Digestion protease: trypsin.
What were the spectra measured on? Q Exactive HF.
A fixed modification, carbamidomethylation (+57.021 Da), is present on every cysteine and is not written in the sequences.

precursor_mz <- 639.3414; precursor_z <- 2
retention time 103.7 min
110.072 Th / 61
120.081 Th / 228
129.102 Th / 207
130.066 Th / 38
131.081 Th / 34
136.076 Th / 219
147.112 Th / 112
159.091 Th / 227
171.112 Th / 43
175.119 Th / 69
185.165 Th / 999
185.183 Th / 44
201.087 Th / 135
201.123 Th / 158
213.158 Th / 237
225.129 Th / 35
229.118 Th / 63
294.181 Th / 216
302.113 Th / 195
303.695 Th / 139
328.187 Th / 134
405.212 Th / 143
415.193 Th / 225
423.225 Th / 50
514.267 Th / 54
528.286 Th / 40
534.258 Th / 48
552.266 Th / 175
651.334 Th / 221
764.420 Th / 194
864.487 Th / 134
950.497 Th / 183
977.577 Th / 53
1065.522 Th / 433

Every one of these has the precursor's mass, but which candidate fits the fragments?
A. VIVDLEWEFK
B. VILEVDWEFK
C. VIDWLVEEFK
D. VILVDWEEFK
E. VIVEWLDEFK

C, namely VIDWLVEEFK. Matches (b and y ions) = 5 for A, 5 for B, 11 for C, 6 for D and 6 for E.

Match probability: 99%
Assignments: 120.081 is Imm-F, 129.102 is y1-H2O, 147.112 is y1, 159.091 is Imm-W, 185.165 is a2, 201.123 is int(ID-CO), 213.158 is b2, 229.118 is int(ID), 294.181 is y2, 302.113 is int(DW), 328.187 is b3, 405.212 is y3-H2O, 423.225 is y3, 514.267 is b4, 534.258 is y4-H2O, 552.266 is y4, 651.334 is y5, 764.420 is y6, 950.497 is y7, 1065.522 is y8